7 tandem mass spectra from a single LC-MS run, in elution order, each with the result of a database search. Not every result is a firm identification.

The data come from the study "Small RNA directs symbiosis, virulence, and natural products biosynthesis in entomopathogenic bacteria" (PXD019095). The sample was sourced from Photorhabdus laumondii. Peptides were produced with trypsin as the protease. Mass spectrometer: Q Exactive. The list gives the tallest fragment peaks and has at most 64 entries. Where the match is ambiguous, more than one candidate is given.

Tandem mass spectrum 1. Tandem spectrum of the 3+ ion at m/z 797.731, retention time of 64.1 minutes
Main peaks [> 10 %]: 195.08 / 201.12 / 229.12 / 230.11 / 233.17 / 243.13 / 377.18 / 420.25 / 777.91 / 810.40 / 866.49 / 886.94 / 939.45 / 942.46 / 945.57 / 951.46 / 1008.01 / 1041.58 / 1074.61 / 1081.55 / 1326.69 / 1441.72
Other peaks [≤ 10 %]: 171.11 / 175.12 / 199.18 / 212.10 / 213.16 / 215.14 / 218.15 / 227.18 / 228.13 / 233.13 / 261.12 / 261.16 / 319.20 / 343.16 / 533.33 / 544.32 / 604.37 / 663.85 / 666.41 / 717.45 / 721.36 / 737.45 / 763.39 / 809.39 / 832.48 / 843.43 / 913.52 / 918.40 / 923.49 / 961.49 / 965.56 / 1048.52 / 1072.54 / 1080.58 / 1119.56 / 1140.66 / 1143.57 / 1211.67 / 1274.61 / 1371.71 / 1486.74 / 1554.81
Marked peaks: no assignments
Interpretation: no peptide assigned

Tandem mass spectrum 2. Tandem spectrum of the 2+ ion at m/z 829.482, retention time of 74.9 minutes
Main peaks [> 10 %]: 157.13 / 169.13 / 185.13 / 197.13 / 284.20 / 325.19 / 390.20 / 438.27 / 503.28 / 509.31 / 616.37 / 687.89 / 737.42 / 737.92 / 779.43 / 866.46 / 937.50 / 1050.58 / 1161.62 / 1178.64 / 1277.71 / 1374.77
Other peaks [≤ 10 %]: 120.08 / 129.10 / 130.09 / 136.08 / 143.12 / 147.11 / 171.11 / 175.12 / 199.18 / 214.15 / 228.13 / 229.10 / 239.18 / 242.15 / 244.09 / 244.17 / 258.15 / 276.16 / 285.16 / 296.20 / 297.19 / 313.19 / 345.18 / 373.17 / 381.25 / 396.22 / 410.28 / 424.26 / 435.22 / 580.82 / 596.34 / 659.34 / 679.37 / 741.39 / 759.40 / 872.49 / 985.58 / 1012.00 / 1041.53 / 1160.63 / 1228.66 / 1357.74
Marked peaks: no assignments
Interpretation: not identified

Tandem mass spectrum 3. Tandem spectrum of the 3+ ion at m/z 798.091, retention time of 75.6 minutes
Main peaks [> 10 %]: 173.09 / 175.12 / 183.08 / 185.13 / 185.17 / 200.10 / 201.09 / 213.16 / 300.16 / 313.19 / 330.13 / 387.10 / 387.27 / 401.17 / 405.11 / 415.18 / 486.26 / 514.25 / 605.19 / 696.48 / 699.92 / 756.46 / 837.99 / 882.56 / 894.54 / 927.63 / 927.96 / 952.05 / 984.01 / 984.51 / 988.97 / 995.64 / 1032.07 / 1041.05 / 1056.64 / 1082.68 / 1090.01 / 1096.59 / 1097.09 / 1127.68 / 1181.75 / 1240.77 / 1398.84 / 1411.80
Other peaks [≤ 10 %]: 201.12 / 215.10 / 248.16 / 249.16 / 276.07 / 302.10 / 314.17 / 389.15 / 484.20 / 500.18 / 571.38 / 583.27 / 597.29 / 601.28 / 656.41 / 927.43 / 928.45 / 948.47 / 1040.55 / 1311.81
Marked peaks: 837.99: y15++; 201.09: b2; 173.09: a2; 699.92: y13++; 756.46: y14++; 1127.68: y10; 1097.09: y19++ isotope; 330.13: b3; 1398.84: y13; 952.05: y17++; 1032.07: y18++; 387.10: int. EC[Carbamidomethyl]D-H2O; 1056.64: y9; 894.54: y16++; 1240.77: y11; 1096.59: y19++; 183.08: b2-H2O; 605.19: b5; 405.11: int. EC[Carbamidomethyl]D; 248.16: y2; 571.38: y5; 314.17: int. LAE; 1311.81: y12; 389.15: int. C[Carbamidomethyl]DI; 656.41: y12++
Interpretation: AEEC[Carbamidomethyl]DIYLSALAESIRPLLTK 0.90
Modified residues: carbamidomethylation on C4
Protein: endopeptidase La (GPY51_00250, A0A6L9JIA9)

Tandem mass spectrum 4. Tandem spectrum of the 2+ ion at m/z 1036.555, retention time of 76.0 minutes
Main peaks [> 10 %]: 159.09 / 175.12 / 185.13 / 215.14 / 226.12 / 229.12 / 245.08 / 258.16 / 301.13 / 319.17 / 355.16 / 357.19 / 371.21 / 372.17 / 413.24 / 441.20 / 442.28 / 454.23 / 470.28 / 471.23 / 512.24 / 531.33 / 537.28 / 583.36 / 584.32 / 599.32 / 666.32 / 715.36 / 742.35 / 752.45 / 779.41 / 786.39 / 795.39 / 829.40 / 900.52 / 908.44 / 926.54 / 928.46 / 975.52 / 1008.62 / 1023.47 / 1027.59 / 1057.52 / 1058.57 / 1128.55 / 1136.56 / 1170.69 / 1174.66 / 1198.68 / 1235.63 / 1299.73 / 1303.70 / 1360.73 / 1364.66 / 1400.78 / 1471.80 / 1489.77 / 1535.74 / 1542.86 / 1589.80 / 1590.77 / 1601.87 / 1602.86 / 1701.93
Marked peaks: 926.54: y9-NH3; 175.12: y1; 1400.78: y13; 1471.80: y14; 1170.69: y11; 319.17: y3; 245.08: b2; 531.33: y5; 1299.73: y12; 1542.86: y15; 512.24: b5-H2O; 441.20: b4-H2O
Interpretation: DEITAAATEINADLIVIGSR 0.90
Modified residues: none
Protein: Universal stress protein (GPY51_08175, A0A6L9JL18)

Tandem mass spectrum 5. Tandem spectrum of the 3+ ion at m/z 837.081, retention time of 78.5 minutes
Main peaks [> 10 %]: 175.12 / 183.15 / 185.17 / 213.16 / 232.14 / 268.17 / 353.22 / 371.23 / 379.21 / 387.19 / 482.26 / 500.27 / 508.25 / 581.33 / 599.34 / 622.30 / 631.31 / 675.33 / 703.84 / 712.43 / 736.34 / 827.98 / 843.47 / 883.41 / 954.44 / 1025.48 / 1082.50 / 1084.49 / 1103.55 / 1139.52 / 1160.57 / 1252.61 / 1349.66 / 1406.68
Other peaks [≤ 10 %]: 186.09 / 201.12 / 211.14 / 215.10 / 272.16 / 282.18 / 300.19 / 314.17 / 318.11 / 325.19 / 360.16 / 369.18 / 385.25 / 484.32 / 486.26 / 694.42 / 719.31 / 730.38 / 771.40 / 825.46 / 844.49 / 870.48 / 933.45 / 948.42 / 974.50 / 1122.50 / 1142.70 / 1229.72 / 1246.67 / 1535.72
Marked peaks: no assignments
Interpretation: unassigned

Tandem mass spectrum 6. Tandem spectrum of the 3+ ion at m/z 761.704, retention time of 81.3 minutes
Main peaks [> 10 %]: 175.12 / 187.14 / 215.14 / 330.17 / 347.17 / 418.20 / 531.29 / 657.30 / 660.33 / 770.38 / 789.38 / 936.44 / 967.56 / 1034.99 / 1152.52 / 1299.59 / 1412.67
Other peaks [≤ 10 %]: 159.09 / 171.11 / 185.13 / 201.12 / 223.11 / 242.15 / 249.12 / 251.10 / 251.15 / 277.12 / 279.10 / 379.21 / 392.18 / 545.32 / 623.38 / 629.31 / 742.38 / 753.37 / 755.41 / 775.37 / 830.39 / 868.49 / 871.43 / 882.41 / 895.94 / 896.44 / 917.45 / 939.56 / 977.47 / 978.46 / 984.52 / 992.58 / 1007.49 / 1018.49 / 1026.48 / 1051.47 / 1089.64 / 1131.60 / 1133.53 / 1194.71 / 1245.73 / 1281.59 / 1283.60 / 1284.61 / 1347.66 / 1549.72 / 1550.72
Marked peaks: no assignments
Interpretation: unidentified

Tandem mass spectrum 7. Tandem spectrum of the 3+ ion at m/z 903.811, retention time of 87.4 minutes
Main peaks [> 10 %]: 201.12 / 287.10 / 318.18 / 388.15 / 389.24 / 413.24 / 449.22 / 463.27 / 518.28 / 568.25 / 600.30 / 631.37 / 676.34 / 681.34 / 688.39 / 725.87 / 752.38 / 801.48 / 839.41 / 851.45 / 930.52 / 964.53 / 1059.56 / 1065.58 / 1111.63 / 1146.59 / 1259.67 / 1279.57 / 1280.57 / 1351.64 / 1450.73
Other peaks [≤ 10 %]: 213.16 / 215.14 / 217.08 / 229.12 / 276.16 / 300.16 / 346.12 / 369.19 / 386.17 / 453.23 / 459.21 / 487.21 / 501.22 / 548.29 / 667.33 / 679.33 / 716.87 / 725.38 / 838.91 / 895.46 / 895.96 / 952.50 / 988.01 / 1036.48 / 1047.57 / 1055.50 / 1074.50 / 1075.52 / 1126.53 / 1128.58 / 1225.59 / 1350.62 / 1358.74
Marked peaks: no assignments
Interpretation: no peptide assigned